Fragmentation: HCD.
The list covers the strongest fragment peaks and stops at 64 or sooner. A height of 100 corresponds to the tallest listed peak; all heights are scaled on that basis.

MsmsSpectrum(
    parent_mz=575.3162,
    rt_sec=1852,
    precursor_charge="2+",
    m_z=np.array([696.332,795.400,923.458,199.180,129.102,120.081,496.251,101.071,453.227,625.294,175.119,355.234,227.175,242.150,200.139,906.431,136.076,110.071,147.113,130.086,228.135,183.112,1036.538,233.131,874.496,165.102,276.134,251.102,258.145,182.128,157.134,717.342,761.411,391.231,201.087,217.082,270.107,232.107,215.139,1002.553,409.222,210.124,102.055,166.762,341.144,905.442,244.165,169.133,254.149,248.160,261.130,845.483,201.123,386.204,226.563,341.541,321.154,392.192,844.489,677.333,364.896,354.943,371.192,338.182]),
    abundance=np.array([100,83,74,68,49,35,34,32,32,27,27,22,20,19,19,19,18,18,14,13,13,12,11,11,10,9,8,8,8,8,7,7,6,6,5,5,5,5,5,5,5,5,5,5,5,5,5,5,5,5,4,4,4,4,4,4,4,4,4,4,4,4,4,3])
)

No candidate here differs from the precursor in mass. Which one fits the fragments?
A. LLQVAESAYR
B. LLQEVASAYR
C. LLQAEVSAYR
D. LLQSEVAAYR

Answer: A

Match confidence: high, 99%
Identified fragments:
ion	m/z
y6	696.332
y7	795.400
y8	923.458
a2	199.180
y4	496.251
immonium Q	101.071
y8-H2O++	453.227
y5	625.294
y1	175.119
b3	355.234
b2	227.175
internal-LQ	242.150
internal-QV-CO	200.139
y8-NH3	906.431
immonium Y	136.076
internal-QV	228.135
y9	1036.538
internal-AE	201.087
internal-ES	217.082
y3	409.222
immonium E	102.055
y8-H2O	905.442
y2-NH3	321.154
y3-NH3	392.192
y2	338.182